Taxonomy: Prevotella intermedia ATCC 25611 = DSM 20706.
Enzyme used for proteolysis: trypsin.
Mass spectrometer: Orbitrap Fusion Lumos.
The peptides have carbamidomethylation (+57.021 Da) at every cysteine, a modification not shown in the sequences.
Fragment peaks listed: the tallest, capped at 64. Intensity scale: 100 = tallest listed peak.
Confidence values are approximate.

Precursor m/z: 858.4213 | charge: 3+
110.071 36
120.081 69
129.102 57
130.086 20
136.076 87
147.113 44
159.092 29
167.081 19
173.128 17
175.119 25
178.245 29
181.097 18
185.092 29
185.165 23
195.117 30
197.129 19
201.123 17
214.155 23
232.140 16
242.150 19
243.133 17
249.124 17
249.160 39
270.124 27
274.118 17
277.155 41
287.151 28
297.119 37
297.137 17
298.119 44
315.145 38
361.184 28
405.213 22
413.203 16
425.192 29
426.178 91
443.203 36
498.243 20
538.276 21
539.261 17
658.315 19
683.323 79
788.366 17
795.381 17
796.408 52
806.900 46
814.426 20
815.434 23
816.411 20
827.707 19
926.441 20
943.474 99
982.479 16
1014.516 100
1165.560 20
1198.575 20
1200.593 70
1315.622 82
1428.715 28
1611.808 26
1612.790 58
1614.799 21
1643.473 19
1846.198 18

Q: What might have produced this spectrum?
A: QWQIYIEPSIN(deam)WAFLGQHEGR
Estimated probability: 0.99

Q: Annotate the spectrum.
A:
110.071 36 imm H
120.081 69 imm F
129.102 57 unassigned
130.086 20 unassigned
136.076 87 imm Y
147.113 44 unassigned
159.092 29 imm W
167.081 19 internal PS-H2O
173.128 17 internal SI-CO
175.119 25 y1
178.245 29 unassigned
181.097 18 y3 2+
185.092 29 internal PS
185.165 23 unassigned
195.117 30 unassigned
197.129 19 unassigned
201.123 17 internal SI
214.155 23 internal QI-CO
232.140 16 y2
242.150 19 internal QI
243.133 17 internal IE
249.124 17 unassigned
249.160 39 internal IY-CO
270.124 27 unassigned
274.118 17 unassigned
277.155 41 internal IY
287.151 28 a2
297.119 37 unassigned
297.137 17 b2-H2O
298.119 44 b2-NH3
315.145 38 b2
361.184 28 y3
405.213 22 internal QIY
413.203 16 internal PSIN(deam)
425.192 29 b3-H2O
426.178 91 b3-NH3
443.203 36 b3
498.243 20 y4
538.276 21 b4-H2O
539.261 17 b4-NH3
658.315 19 y11 2+
683.323 79 y6
788.366 17 unassigned
795.381 17 unassigned
796.408 52 y7
806.900 46 y14 2+
814.426 20 b6-H2O
815.434 23 unassigned
816.411 20 unassigned
827.707 19 unassigned
926.441 20 y8-NH3
943.474 99 y8
982.479 16 unassigned
1014.516 100 y9
1165.560 20 unassigned
1198.575 20 unassigned
1200.593 70 y10
1315.622 82 y11
1428.715 28 y12
1611.808 26 unassigned
1612.790 58 y14
1614.799 21 unassigned
1643.473 19 unassigned
1846.198 18 unassigned

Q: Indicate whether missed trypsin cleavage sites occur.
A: Zero missed sites.

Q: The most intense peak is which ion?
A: m/z 1014.516 represents y9, namely the last 9 residues (AFLGQHEGR), charge 1+.

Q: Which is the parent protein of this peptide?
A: Major outer membrane protein OmpA (PI172_1321, A0AAD1F7C5), residues 184 to 204; number of other genes with the same peptide: 11.

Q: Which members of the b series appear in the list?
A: b2 and b3.